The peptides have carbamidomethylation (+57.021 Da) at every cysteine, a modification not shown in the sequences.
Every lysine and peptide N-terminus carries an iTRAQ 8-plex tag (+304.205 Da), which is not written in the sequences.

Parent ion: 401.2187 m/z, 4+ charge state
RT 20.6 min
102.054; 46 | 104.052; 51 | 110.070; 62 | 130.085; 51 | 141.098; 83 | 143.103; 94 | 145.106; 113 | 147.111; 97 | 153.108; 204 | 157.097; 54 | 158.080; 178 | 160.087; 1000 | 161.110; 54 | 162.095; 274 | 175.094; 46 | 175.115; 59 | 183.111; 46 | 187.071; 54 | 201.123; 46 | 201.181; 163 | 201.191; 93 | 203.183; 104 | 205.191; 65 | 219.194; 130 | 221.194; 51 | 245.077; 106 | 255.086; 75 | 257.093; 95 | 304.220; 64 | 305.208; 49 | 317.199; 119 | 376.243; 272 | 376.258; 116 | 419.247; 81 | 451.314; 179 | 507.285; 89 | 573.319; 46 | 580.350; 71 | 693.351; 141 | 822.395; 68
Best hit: AMADEVTEK [99%]
PTMs: only the fixed ones; Chemical formula: C54[13C]14H116N16[15N]2O23S; Precursor error: -8.4 ppm; Explained intensity: 20%; Backbone bonds with an ion: 6 of 8; Protein: Caveolin-1 (Cav1, P49817); Stretches of unproven order: A3-D4, V6-T7
Peak assignments:
102.054,Imm-E
104.052,Imm-M
305.208,tag ion
376.243,b1
451.314,y1
507.285,b2
580.350,y2
693.351,b4
822.395,b5

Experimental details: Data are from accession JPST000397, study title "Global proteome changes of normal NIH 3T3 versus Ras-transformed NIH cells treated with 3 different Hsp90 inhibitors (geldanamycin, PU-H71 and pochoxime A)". The sample was prepared from Mus musculus. Sample details: material: cultured fibroblast cells; time: 24 h treatment; medium: DMEM with 10% fetal bovine serum; mixed in run: normal NIH-3T3 and Ras-transformed NIH-3T3 cells treated with vehicle (DMSO), geldanamycin, PU-H71 or pochoxime A. Proteolysis: trypsin. The mass spectrometer used for acquisition was TripleTOF 5600.